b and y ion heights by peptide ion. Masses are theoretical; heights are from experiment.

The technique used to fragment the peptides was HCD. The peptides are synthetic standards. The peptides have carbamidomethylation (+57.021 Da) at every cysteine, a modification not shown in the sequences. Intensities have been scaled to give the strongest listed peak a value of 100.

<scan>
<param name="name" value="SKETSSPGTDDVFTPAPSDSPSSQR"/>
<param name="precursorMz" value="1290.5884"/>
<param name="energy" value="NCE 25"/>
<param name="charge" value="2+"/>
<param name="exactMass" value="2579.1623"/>
<mzs>1960.888 1919.850 1863.836 1806.814 1705.766 1620.739 1590.740 1549.702 1475.713 1452.649 1376.644 1351.601 1229.576 1204.533 1183.025 1128.528 1118.504 1105.464 1031.475 1024.464 990.437 980.948 960.438 960.429 875.411 776.353 661.326 620.289 574.294 533.257 446.225 390.210 345.177 303.178 216.134 175.119</mzs>
<intensities>12 8 2 2 3 20 14 3 19 45 22 25 36 17 3 100 7 25 4 4 25 8 56 56 5 3 79 33 16 10 6 3 2 2 3 8</intensities>
<label>"y19" "b19" "y18" "y17" "y16" "b16" "y15" "b15" "y14" "b14" "y13" "b13" "y12" "b12" "y23++" "y11" "y22++" "b11" "y10" "y20++" "b10" "y19++" "y9" "b19++" "b9" "y7" "y6" "b6" "y5" "b5" "b4" "y3" "b3" "y2" "b2" "y1"</label>
</scan>

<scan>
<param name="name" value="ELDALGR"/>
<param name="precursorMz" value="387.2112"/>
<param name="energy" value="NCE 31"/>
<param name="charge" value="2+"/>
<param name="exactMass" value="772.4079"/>
<mzs>644.373 531.289 416.262 345.224 243.134 232.140 175.119</mzs>
<intensities>6 100 54 52 3 60 20</intensities>
<label>"y6" "y5" "y4" "y3" "b2" "y2" "y1"</label>
</scan>

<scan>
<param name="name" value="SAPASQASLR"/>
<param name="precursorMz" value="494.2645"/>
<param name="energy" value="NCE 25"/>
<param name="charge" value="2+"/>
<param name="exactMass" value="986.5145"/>
<mzs>829.453 732.400 661.363 613.294 574.331 542.257 450.749 446.272 415.230 414.198 375.235 331.185 327.166 288.203 256.129 175.119 159.076</mzs>
<intensities>7 3 6 1 2 1 1 2 100 1 1 1 1 1 1 1 3</intensities>
<label>"y8" "y7" "y6" "b7" "y5" "b6" "y9++" "y4" "y8++" "b5" "y3" "y6++" "b4" "y2" "b3" "y1" "b2"</label>
</scan>

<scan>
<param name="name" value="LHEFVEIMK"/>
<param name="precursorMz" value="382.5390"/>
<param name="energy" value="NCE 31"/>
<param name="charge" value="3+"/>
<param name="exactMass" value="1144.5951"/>
<mzs>755.372 626.330 619.348 527.261 520.280 391.237 380.193 278.153 251.150 196.122 147.113</mzs>
<intensities>3 7 1 36 21 16 100 57 66 1 50</intensities>
<label>"b6" "b5" "y5" "b4" "y4" "y3" "b3" "y2" "b2" "y3++" "y1"</label>
</scan>

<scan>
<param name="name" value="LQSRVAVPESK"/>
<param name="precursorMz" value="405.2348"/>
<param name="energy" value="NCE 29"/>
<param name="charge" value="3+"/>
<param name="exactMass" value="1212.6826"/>
<mzs>754.457 655.389 630.346 584.352 559.309 550.807 534.296 486.777 460.240 363.187 328.198 292.679 243.145 242.150 234.145 230.624 147.113</mzs>
<intensities>11 26 5 3 6 92 2 100 59 6 10 3 3 9 47 17 15</intensities>
<label>"b7" "b6" "y6" "b5" "y5" "y10++" "b10++" "y9++" "y4" "y3" "b6++" "b5++" "b4++" "b2" "y2" "y4++" "y1"</label>
</scan>

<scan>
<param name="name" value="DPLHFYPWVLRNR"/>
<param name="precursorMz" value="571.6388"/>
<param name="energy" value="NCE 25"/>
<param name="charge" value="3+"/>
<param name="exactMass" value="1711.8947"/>
<mzs>1056.494 773.362 769.899 750.915 694.373 625.843 610.298 558.347 552.309 528.751 470.777 326.171 289.162 213.087 175.119</mzs>
<intensities>1 3 1 17 100 89 5 1 23 1 7 8 1 10 3</intensities>
<label>"b8" "b6" "b12++" "y11++" "y10++" "y9++" "b5" "y4" "y8++" "b8++" "y7++" "b3" "y2" "b2" "y1"</label>
</scan>